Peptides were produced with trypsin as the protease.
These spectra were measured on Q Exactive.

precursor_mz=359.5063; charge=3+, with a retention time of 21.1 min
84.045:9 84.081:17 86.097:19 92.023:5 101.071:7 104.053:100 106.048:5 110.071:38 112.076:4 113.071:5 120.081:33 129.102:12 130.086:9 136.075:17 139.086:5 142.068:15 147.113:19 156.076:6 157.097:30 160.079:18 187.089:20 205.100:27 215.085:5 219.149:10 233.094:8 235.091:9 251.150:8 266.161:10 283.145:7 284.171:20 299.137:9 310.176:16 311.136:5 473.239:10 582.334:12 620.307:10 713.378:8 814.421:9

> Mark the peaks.
y1+ +K (147.113), y2+ +H (284.171), y5+ +GQL (582.334), y6+ +M (713.378), y7+ +T (814.421), y8++ +M (473.239), y1-H2O+ (129.102), y1-NH3+ (130.086), y2-H2O+ (266.161), a2+ (235.091), MT-CO internal (205.100), MT-H2O internal (215.085), MT internal (233.094), LH internal (251.150), imm. Q-NH3 (84.045), imm. K-NH3 (84.081), imm. L/I (86.097), imm. Q (101.071), imm. M (104.053), imm. H (110.071)

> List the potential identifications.
MMTMGQLHK
How sure: 0.99

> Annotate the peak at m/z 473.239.
The ion at m/z 473.239 is y8++, corresponding to the last 8 residues (MTMGQLHK), charge 2+.